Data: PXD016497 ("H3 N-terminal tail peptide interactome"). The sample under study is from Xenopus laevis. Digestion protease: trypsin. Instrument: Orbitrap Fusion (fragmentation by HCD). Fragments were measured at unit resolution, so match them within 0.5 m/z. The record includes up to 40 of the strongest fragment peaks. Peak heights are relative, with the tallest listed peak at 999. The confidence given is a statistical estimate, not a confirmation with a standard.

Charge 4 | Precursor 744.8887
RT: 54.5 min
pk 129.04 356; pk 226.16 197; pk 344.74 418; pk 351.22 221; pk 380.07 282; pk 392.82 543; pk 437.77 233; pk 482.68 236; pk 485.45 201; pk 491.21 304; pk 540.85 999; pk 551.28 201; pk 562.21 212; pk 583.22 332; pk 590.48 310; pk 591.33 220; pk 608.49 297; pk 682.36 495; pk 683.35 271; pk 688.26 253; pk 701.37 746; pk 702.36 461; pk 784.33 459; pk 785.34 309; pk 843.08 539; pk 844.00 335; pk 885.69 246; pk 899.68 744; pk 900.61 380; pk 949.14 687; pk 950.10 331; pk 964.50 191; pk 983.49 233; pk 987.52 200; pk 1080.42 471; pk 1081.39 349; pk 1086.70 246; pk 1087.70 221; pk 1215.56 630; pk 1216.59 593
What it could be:
* KPLPDHVSIVEPKDEIVPTT[Phospho]PISEQK | 98%
Matched intensity: 71%
Observed mass: 2975.526 Da
Residues the ladder does not order: K1-P2, L3-D5, V7-S8, V10-E11, P12-E15, T19-T20, P21-I22, S23-K26
What each peak is:
y_9(2+) 540.85
y_6 701.37
b_16(2+) 899.68
b_17(2+) 949.14
b_11 1215.56
b_11+i 1216.59
y_7-98(2+) 392.82
b_15(2+) 843.08
y_9 1080.42
y_7-98 784.33
b_6(2+) 344.74
y_1-18 129.04
y_9+i 1081.39
y_10(2+) 590.48
y_4 491.21
b_11(2+) 608.49
b_6 688.26
b_10 or y_19-18(2+) 1086.70
y_8 983.49
b_8(2+) 437.77
y_6(2+) 351.22
b_15(3+) 562.21
b_5 551.28
b_9-18(2+) 485.45
b_9 987.52
b_2 226.16